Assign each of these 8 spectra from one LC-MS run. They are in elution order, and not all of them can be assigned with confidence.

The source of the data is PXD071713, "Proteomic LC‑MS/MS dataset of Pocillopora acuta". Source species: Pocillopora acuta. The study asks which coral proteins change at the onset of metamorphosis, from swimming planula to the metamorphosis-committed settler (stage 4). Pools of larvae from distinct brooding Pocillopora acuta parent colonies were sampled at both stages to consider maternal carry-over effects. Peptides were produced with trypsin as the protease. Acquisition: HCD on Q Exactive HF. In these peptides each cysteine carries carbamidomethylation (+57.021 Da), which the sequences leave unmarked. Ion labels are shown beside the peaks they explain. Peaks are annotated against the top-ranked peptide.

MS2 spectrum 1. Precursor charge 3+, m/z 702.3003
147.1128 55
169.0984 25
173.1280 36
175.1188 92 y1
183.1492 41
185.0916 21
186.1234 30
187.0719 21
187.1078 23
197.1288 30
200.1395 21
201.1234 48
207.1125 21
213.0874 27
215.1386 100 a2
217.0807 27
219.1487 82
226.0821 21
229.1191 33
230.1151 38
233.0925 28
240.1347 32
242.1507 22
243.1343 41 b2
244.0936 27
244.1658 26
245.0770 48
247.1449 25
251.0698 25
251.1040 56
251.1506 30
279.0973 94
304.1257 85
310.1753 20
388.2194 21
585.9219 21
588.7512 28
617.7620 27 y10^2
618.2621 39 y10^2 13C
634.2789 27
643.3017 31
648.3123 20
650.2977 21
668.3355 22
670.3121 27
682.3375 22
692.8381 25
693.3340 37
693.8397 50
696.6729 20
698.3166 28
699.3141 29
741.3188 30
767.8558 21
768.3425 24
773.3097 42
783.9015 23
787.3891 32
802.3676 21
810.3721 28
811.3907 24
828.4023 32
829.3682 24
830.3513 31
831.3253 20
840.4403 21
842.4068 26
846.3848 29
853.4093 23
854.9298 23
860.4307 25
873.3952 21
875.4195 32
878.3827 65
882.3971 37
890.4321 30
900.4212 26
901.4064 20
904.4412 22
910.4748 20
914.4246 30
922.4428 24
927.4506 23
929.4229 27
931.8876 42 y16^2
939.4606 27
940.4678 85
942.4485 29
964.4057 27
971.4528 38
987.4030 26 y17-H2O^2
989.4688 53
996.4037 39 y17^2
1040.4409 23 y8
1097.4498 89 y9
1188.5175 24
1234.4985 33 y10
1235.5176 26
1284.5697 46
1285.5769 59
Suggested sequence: LEGSSAYYHGGPCDLYCR (more likely than not, 75%)
Neutral mass: 2103.879 Da

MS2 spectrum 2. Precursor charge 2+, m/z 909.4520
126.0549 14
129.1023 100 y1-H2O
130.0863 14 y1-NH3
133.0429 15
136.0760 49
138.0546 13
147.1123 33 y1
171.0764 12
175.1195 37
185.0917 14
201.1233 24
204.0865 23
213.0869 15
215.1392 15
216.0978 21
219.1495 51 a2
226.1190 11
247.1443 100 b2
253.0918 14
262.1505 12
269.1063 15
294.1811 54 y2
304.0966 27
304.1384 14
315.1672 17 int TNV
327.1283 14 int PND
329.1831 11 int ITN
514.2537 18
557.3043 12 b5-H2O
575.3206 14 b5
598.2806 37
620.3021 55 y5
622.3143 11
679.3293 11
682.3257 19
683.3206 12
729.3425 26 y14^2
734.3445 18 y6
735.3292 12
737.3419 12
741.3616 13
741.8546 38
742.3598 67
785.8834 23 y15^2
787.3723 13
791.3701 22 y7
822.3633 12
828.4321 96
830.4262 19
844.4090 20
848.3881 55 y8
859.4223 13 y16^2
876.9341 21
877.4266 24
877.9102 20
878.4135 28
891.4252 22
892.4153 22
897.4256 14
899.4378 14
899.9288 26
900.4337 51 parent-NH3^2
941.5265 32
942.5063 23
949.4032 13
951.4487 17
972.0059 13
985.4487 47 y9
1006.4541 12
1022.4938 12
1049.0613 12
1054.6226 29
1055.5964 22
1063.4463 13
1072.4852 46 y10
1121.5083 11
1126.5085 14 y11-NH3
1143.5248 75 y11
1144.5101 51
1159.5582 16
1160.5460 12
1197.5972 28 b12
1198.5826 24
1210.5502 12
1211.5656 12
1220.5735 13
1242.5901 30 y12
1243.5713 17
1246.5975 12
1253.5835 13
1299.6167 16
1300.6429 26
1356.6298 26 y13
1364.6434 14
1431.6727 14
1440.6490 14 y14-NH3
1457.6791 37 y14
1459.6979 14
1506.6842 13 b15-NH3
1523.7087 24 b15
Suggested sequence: VFITNVASHGGNPNDFK selected as M+1 (highly likely, 90%)
Theoretical neutral mass: 1815.8904 Da
Matched intensity: 42%
Neutral mass: 1816.889 Da (M+1 peak)

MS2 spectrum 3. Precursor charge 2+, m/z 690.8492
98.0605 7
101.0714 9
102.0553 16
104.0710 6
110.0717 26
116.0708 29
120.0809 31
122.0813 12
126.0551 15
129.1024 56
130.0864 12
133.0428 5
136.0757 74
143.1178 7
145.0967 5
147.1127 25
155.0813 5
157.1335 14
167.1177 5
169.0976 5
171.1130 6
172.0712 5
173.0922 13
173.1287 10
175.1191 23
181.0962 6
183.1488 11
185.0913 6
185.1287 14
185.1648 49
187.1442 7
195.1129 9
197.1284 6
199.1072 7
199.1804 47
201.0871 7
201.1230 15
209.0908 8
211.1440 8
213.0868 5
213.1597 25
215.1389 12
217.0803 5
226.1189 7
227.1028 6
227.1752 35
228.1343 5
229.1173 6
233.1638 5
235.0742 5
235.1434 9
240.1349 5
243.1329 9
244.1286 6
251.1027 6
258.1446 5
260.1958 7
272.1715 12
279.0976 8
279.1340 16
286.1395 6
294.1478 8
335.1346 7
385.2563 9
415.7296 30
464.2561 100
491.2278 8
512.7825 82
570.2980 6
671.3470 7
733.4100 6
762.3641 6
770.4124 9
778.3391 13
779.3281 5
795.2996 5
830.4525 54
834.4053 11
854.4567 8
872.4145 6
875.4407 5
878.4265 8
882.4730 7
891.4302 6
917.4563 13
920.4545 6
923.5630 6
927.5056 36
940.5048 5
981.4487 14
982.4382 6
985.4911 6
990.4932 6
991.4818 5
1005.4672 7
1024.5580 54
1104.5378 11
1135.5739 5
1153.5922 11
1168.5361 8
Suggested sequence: none found
Neutral mass: 1379.684 Da
Part of the spectrum fits: ILEPPPGYQPIR (2+), giving y1 175.12, b2 227.18, y3 385.26, y7 830.45, y8 927.51, y9 1024.56, y10 1153.59

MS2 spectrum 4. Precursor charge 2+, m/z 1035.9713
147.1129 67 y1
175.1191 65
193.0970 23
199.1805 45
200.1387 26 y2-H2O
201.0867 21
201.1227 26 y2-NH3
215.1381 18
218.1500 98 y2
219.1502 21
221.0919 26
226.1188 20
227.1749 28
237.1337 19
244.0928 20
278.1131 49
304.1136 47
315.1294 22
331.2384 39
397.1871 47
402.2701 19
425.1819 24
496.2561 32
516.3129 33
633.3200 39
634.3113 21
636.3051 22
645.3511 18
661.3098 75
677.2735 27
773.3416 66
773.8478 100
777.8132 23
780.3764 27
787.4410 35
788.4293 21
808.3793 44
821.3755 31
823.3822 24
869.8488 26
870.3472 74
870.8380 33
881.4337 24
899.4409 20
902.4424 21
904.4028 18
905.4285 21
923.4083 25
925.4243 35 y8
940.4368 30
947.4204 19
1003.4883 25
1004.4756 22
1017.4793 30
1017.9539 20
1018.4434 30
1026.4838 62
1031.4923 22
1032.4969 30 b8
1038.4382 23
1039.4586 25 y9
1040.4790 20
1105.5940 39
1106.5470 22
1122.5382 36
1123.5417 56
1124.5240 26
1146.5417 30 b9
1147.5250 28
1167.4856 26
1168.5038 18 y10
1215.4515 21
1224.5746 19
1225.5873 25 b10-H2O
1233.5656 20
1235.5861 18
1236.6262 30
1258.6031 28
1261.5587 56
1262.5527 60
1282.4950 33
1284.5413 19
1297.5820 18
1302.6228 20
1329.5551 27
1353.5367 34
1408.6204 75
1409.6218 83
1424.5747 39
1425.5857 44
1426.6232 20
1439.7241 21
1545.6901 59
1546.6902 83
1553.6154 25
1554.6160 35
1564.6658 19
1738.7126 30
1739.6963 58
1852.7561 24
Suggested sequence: KEWM[Oxidation]KSPENPMNMAYAK (less likely, 20%); alternatively MSTFPVLQESEGEWTSDK (less likely, 15%)
Neutral mass: 2069.928 Da
Probable second peptide in the scan: GYGFVHFDDEDAAENAIAK (2+), giving b2 221.09, b3 278.11, y4 402.27, b4 425.18, y5 516.31, b6 661.31, b7 808.38, b8 923.41, b9 1038.44, y12 1261.56, b11 1282.50, b12 1353.54, y13 1408.62, b13 1424.57, y14 1545.69, b14 1553.62

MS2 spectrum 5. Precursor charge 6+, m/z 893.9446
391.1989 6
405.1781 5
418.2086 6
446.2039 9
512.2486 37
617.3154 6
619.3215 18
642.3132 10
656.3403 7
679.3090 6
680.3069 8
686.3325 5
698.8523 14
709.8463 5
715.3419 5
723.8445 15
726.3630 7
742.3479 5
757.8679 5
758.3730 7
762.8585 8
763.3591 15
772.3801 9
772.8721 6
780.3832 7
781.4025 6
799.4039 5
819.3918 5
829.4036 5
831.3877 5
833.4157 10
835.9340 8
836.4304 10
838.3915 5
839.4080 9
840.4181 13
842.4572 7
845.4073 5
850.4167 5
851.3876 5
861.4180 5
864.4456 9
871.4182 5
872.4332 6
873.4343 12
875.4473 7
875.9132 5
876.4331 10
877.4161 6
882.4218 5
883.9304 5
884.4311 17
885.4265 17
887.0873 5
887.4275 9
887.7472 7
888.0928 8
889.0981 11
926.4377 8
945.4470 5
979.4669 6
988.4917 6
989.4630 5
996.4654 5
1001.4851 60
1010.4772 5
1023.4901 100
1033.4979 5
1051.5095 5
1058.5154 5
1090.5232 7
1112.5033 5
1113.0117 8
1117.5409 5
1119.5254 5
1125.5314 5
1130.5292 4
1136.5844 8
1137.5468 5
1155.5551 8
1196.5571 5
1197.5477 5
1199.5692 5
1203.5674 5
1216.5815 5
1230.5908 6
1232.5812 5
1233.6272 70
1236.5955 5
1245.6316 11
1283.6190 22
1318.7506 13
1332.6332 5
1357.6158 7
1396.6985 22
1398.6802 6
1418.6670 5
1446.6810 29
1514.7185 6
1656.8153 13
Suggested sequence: no reliable match
Neutral mass: 5357.624 Da

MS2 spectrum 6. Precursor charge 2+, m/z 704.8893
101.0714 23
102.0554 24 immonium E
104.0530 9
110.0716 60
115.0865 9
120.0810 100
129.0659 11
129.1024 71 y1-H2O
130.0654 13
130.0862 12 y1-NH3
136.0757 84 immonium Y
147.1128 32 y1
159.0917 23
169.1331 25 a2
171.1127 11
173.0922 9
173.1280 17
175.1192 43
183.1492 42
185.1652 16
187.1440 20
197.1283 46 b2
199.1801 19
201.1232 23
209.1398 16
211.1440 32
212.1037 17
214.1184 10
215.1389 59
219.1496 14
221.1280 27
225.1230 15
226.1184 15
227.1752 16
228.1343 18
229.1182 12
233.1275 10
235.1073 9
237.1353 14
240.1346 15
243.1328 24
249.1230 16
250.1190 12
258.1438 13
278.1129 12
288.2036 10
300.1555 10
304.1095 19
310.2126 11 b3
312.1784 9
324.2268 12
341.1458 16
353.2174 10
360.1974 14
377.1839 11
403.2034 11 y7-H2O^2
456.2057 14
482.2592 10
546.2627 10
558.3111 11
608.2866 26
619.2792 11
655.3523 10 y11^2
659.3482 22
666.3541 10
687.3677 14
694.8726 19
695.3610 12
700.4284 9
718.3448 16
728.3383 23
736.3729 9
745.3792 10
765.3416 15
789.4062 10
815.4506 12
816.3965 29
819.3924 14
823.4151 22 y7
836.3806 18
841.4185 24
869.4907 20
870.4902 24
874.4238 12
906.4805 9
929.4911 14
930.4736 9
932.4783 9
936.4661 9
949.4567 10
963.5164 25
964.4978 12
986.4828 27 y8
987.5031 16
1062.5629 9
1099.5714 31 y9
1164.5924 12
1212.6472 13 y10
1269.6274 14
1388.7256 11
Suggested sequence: VPILYGDVEYLK (highly likely, 95%)
Theoretical neutral mass: 1407.7650 Da
Matched intensity: 22%
Neutral mass: 1407.764 Da

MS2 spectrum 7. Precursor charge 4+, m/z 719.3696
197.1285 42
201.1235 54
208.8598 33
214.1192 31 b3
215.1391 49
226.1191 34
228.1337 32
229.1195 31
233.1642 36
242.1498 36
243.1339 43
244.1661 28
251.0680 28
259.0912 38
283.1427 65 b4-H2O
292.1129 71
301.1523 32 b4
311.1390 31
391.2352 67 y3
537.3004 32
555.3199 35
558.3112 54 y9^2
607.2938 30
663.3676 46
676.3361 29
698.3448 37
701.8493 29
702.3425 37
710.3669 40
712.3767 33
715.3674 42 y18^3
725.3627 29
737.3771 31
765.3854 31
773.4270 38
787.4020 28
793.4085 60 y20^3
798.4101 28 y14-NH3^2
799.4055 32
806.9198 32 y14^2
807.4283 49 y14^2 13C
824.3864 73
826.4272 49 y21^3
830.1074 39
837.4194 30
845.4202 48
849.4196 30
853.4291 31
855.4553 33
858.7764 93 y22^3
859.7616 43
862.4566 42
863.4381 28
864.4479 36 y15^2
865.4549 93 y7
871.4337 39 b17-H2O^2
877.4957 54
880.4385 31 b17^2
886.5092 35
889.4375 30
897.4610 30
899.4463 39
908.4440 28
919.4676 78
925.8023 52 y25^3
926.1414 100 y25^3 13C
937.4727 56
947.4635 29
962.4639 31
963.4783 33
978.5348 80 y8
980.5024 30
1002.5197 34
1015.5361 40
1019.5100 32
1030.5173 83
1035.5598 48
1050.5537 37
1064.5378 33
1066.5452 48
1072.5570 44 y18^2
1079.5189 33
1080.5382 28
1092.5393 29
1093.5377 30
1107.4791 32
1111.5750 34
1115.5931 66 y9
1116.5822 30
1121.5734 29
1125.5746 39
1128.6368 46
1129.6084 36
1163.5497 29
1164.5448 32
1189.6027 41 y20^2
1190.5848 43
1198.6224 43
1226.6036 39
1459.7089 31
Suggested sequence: VGGSPVSFPYRDPTEAVHIQAQFPFK (highly likely, 90%)
Theoretical neutral mass: 2873.4501 Da
Matched intensity: 29%
Neutral mass: 2873.449 Da

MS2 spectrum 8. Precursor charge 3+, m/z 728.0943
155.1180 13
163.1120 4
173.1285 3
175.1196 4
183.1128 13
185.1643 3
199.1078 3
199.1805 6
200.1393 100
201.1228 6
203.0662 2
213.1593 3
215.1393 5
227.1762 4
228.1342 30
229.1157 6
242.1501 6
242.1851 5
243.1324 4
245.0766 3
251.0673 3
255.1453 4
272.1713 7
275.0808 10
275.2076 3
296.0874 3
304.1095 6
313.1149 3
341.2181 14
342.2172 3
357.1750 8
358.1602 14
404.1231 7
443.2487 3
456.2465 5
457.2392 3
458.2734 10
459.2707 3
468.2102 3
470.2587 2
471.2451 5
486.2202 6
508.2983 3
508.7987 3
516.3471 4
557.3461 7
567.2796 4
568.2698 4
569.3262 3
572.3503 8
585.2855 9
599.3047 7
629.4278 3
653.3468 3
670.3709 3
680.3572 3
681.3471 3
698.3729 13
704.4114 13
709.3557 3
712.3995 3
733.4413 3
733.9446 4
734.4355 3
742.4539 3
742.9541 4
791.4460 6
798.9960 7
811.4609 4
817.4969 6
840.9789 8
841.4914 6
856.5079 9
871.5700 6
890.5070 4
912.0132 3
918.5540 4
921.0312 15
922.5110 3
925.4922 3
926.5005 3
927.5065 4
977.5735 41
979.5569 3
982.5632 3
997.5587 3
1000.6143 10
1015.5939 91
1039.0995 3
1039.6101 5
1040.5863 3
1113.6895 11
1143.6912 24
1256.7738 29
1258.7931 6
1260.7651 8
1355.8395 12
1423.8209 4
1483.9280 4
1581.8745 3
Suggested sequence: no reliable match
Neutral mass: 2181.261 Da